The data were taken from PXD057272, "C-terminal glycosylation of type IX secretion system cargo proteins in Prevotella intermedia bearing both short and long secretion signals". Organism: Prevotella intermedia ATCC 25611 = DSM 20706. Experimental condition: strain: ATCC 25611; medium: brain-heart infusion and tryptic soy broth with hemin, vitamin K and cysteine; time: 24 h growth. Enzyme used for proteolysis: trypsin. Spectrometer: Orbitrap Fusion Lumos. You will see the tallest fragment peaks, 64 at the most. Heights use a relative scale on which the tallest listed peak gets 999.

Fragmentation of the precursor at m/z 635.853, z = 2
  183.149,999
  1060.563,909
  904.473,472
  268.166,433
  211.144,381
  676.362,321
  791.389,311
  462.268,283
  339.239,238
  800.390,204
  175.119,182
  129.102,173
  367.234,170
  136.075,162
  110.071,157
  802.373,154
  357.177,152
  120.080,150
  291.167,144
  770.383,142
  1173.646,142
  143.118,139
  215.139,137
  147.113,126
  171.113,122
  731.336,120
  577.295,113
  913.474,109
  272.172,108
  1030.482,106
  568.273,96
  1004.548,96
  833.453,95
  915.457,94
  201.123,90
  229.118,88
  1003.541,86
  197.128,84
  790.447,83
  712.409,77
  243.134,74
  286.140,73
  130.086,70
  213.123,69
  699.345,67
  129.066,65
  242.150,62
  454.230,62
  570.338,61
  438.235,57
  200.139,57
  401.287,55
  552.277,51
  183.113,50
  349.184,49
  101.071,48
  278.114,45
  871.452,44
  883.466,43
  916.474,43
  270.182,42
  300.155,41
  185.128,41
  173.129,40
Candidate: PIGVLDVDISSR
Probability: 0.99
Other candidates: none
Formula: C55H95N15O19; Intensity explained: 60%; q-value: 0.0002; Residues whose order the peaks leave open: none
Assigned peaks: 183.149 (a2+), 1060.563 (y10+), 904.473 (y8+), 268.166 (b3+), 211.144 (b2+), 676.362 (y6+), 791.389 (y7+), 462.268 (y4+), 339.239 (a4+), 175.119 (y1+), 367.234 (b4+), 1173.646 (y11+), 143.118 (internal IG-CO), 171.113 (internal IG), 577.295 (y5+), 1004.548 (y9+ isotope), 201.123 (internal IS), 229.118 (internal LD), 1003.541 (y9+), 183.113 (internal IS-H2O), 349.184 (y3+), 270.182 (internal IGV), 173.129 (internal IS-CO)